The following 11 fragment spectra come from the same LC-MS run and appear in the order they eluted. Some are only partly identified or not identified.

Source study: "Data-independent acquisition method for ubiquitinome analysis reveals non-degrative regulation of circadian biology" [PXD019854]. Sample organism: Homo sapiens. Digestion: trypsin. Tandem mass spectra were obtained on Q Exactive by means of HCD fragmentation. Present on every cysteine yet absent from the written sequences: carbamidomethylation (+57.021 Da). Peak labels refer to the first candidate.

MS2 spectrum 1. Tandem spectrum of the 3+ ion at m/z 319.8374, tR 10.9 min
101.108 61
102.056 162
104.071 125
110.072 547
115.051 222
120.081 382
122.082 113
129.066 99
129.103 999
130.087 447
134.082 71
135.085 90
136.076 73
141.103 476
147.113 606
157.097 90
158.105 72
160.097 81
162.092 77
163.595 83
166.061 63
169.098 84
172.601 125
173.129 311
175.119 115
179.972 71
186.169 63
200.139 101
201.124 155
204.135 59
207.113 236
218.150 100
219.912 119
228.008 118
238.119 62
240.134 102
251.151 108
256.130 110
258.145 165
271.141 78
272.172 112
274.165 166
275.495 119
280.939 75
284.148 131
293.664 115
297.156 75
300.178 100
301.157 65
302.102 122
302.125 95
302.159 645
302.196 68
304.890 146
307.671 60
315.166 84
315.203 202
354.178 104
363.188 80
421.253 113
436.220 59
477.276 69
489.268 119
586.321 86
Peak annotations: y1 147.113 | y2 218.150 | y3 315.203 | y3^2 158.105 | y5 489.268 | y6 586.321 | y6^2 293.664 | y1-18 129.103 | y1-17 130.087 | y2-18 200.139 | y2-17 201.124 | b2-18 354.178 | a1 102.056 | int SPA-18 238.119 | int SPA 256.130 | imm. K 101.108
Candidate: EK[+114.0429]PSSPAK (medium)

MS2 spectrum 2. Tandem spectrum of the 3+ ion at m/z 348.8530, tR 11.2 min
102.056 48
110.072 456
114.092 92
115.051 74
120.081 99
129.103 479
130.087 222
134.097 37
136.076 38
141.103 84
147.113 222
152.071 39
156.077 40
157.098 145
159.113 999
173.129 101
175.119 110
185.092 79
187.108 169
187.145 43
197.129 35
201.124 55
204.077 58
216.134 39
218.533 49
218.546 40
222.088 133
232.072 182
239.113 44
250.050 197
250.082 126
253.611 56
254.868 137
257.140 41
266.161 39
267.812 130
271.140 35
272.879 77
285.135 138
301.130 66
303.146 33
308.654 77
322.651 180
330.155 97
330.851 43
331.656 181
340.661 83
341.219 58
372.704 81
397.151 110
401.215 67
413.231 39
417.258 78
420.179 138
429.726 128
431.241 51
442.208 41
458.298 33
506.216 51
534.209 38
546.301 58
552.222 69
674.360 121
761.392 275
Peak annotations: y1 175.119 | y2 417.258 | y3 546.301 | y4 674.360 | y5 761.392 | y6^2 429.726 | b2 187.108 | a2 159.113 | imm. E 102.056
Candidate: SVPSQEK[+114.0429]R (fairly high)
Molecular formula: C42H73N15O16
Protein: Sodium bicarbonate cotransporter 3 (SLC4A7, Q9Y6M7)
Taxon: Homo sapiens

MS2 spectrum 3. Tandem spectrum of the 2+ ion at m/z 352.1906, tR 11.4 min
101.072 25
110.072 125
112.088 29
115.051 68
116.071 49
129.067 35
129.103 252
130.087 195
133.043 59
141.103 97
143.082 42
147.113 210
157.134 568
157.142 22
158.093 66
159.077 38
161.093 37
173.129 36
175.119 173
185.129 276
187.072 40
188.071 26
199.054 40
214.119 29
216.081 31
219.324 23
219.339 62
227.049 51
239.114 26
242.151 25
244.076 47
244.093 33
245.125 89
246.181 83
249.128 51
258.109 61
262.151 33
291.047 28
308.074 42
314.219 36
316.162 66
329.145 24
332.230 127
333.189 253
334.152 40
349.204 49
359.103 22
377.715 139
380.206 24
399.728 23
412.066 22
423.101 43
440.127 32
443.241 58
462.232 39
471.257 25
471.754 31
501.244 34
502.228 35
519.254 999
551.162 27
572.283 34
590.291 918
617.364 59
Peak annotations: y1 175.119 | y2 262.151 | y3 333.189 | y4 462.232 | y5 519.254 | y6 590.291 | b2 185.129 | b3 242.151 | y1-17 158.093 | y2-17 245.125 | y3-17 316.162 | y5-18 501.244 | y5-17 502.228 | y6-18 572.283 | a2 157.134 | int AG-28 101.072 | int AG 129.067 | int AS 159.077 | int GE 187.072 | int AGE 258.109 | int AGEA 329.145 | imm. R-17 112.088
Candidate: IAGEASR (fairly high)
Molecular formula: C28H50N10O11

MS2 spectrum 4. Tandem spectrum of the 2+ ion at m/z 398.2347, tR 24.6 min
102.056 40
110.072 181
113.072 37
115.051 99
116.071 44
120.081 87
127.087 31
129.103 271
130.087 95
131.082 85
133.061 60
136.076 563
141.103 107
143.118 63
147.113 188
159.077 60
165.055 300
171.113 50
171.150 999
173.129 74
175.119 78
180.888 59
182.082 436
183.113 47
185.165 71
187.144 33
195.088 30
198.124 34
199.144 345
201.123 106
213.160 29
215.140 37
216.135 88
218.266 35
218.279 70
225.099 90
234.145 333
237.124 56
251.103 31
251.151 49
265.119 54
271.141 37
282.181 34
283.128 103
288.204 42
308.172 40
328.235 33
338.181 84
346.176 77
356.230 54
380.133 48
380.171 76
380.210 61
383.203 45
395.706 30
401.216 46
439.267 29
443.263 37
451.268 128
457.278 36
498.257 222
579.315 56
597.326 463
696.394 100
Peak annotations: y1 147.113 | y2 234.145 | y4 498.257 | y5 597.326 | y6 696.394 | b2 199.144 | y1-18 129.103 | y1-17 130.087 | y2-18 216.135 | y5-18 579.315 | a2 171.150 | int VT-28 173.129 | int VT-18 183.113 | int VT 201.123 | int TY-28 237.124 | int YS 251.103 | int TY 265.119 | imm. Y 136.076
Candidate: VVVTYSK (fairly high)
Molecular formula: C37H62N8O11
Protein: Cation-independent mannose-6-phosphate receptor (IGF2R, P11717)
Taxon: Homo sapiens

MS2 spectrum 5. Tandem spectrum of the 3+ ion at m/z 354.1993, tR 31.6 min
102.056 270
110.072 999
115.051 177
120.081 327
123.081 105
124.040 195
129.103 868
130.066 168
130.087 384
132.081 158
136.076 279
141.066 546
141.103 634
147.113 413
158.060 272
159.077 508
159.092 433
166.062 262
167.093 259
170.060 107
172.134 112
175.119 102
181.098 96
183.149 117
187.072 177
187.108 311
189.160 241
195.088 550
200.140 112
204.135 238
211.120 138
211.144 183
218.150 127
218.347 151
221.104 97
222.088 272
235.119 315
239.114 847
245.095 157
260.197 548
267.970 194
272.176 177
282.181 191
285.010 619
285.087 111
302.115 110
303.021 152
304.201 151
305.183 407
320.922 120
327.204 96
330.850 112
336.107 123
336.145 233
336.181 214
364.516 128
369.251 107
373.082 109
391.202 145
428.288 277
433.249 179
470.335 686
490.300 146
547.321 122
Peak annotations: y1 147.113 | y2 204.135 | y3 305.183 | y4 547.321 | y1-18 129.103 | y1-17 130.087 | y2-17 187.108 | a2 272.176 | imm. W 159.092
Candidate: IWDVK[+114.0429]TGK (medium)

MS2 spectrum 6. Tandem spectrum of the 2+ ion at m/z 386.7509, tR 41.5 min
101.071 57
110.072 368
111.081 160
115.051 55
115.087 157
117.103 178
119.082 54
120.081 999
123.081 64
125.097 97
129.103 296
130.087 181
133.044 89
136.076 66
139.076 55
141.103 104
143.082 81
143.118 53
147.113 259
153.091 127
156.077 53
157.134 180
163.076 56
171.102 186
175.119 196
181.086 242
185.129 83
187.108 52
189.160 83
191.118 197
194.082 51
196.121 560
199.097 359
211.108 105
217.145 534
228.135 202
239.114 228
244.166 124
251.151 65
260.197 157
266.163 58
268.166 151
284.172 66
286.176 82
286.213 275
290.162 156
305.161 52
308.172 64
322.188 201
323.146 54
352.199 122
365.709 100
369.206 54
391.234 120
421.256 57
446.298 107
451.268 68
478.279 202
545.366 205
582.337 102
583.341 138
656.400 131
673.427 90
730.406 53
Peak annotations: y1 147.113 | y2 260.197 | y4 446.298 | y5 545.366 | y6 673.427 | b2 228.135 | y1-18 129.103 | y1-17 130.087 | y6-17 656.400 | b2-17 211.108 | imm. Q 101.071
Candidate: VQVSVLK (fairly high)
Molecular formula: C35H65N9O10
Protein: Argininosuccinate synthase (ASS1, P00966)
Taxon: Homo sapiens

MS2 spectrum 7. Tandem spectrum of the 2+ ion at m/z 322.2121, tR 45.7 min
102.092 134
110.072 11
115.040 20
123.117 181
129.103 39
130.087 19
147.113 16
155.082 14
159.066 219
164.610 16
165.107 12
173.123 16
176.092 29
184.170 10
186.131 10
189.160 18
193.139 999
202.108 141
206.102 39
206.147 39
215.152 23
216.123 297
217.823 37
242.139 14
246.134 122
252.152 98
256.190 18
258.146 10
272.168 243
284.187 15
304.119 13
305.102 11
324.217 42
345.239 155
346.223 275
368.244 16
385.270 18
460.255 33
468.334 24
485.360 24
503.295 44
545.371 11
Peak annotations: -
Candidate: unknown

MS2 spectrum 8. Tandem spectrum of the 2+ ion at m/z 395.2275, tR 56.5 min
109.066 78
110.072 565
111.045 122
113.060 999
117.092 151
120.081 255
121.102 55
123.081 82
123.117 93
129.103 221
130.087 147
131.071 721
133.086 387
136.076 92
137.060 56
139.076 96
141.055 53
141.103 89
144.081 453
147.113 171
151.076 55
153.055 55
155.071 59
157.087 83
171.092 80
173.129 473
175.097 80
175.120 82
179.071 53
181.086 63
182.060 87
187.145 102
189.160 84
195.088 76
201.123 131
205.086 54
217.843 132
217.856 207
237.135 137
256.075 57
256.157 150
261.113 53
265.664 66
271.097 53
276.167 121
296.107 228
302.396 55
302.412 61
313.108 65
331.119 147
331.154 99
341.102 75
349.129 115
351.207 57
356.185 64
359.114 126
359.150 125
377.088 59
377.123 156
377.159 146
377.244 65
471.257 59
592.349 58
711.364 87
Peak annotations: -
Candidate: unassigned

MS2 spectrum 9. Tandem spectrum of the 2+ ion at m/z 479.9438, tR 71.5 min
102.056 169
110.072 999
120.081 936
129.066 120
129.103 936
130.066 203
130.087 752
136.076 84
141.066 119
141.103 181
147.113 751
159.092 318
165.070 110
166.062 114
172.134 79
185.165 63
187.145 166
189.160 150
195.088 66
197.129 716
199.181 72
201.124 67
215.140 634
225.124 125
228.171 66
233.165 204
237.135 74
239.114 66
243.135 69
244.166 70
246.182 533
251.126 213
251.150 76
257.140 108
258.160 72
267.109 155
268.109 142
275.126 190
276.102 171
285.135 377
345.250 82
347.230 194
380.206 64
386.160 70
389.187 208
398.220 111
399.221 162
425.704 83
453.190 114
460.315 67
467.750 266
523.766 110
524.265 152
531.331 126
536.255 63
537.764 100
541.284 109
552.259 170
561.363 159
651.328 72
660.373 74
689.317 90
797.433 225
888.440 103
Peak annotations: -
Candidate: none found

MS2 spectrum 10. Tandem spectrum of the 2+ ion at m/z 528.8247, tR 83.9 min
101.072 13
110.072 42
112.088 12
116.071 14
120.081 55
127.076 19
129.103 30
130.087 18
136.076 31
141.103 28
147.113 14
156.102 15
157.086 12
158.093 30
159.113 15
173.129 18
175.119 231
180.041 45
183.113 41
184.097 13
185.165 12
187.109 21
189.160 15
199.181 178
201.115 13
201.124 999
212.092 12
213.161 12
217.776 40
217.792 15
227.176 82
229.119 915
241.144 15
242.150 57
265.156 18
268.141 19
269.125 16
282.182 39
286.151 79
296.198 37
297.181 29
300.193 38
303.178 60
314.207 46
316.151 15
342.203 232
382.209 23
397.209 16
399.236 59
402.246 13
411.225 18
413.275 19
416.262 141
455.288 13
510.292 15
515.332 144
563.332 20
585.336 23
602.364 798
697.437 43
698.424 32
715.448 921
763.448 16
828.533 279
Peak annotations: y1 175.119 | y2 303.178 | y3 416.262 | y4 515.332 | y5 602.364 | y6 715.448 | y7 828.533 | b2 229.119 | b3 342.203 | b4 455.288 | y1-17 158.093 | y2-17 286.151 | y3-17 399.236 | y5-17 585.336 | y6-18 697.437 | y6-17 698.424 | a2 201.124 | a3 314.207 | int SV-28 159.113 | int VL-28 185.165 | int SV 187.109 | int LI-28 199.181 | int VL 213.161 | int LI 227.176 | int LQ 242.150 | int LSV-18 282.182 | int LSV 300.193 | int ILSV 413.275 | imm. Q 101.072 | imm. R-17 112.088
Candidate: DLILSVLQR (high)
Molecular formula: C47H85N13O14
Protein: Synaptotagmin-like protein 4 (SYTL4, Q96C24)
Taxon: Homo sapiens

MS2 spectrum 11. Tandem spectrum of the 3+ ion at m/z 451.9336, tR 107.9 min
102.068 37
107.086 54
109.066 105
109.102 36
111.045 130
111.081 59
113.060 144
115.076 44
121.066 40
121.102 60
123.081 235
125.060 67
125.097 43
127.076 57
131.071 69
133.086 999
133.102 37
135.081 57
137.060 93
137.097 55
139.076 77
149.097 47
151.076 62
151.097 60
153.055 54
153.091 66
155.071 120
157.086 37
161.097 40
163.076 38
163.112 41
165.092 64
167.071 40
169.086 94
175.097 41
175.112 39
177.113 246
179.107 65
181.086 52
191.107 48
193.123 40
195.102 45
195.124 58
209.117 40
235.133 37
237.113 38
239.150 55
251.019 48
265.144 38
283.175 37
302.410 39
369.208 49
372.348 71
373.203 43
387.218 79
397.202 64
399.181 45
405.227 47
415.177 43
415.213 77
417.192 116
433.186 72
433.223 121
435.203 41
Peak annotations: -
Candidate: none found